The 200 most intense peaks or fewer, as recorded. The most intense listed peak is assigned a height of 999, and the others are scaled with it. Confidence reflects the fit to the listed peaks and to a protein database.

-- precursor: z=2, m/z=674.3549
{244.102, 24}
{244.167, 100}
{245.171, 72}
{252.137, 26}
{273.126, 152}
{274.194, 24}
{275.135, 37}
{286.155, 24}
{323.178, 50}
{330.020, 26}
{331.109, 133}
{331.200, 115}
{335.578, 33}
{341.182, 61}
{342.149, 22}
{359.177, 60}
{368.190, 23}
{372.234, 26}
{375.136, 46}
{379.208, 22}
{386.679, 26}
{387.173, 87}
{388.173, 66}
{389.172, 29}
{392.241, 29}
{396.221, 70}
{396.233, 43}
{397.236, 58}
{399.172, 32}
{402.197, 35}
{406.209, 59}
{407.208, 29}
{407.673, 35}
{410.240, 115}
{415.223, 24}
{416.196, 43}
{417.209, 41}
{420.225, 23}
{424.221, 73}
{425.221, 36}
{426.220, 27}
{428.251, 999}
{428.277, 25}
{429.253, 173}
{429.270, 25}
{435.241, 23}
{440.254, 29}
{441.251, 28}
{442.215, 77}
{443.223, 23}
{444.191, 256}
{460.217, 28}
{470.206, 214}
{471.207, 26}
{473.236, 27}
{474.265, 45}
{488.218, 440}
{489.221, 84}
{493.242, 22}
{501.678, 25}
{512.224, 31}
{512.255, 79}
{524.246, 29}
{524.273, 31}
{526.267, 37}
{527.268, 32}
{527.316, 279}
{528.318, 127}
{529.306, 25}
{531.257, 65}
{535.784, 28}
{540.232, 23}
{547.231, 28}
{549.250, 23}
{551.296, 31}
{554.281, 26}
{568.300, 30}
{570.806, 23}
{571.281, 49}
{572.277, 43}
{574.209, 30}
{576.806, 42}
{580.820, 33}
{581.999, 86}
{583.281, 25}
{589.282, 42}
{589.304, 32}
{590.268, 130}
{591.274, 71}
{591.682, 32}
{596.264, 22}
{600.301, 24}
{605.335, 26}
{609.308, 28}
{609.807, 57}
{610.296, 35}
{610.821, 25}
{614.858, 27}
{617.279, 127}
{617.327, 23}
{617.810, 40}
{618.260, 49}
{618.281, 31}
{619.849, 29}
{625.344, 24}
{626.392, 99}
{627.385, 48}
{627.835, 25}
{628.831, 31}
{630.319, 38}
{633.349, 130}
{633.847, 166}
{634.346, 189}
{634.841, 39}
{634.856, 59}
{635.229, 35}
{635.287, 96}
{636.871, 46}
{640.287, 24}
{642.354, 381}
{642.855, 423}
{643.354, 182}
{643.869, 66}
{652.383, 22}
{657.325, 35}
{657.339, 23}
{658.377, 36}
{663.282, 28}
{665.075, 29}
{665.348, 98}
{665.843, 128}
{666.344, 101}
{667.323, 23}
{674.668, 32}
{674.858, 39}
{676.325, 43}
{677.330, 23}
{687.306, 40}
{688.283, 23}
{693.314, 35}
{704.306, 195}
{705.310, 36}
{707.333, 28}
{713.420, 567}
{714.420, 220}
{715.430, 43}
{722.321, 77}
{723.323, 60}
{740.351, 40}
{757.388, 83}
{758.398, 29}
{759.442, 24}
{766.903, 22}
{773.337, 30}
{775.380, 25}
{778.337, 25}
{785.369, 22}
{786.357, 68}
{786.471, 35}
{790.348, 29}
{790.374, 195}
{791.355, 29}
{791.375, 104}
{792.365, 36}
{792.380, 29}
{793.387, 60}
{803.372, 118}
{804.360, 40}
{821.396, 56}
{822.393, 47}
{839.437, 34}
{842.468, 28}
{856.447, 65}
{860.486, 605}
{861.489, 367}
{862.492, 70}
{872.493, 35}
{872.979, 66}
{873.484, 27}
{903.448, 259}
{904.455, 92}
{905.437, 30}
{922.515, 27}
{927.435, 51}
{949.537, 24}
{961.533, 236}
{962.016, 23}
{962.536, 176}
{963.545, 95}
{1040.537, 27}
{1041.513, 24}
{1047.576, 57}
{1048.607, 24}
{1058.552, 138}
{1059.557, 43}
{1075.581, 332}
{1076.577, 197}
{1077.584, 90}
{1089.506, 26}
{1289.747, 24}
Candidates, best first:
* [+27.9949]-IMNTFSVVPSPK, probability 80%
Marked peaks:
428.251 y4
860.486 y8
713.420 y7
488.218 b4
861.489 y8 isotope
1075.581 y10
527.316 y5
961.533 y9
714.420 y7 isotope
470.206 b4-H2O
1076.577 y10 isotope
704.306 b6-H2O
962.536 y9 isotope
429.253 y4 isotope
273.126 b2
1058.552 y10-NH3
665.843 prec-NH3^2+
617.279 b5-H2O
528.318 y5 isotope
803.372 b7-H2O
410.240 y4-H2O
331.200 y3
666.344 prec-NH3^2+ isotope
244.167 y2
626.392 y6
665.348 prec-H2O^2+
635.287 b5
963.545 y9 2nd isotope
1077.584 y10 2nd isotope
387.173 b3
489.221 b4 isotope
722.321 b6
862.492 y8 2nd isotope
359.177 a3
723.323 b6 isotope
821.396 b7
618.260 b5-NH3
822.393 b7 isotope
715.430 y7 2nd isotope
1059.557 y10-NH3 isotope
804.360 b7-NH3
705.310 b6-H2O isotope
842.468 y8-H2O
471.207 b4-H2O isotope

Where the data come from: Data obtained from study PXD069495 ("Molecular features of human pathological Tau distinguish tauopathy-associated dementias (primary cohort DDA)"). Organism of origin: Homo sapiens. Sample details: material: cerebral cortex; clinical group: chronic traumatic encephalopathy; extract: sarkosyl-insoluble fraction. The peptides come from proteins digested with trypsin. Measured on timsTOF Pro.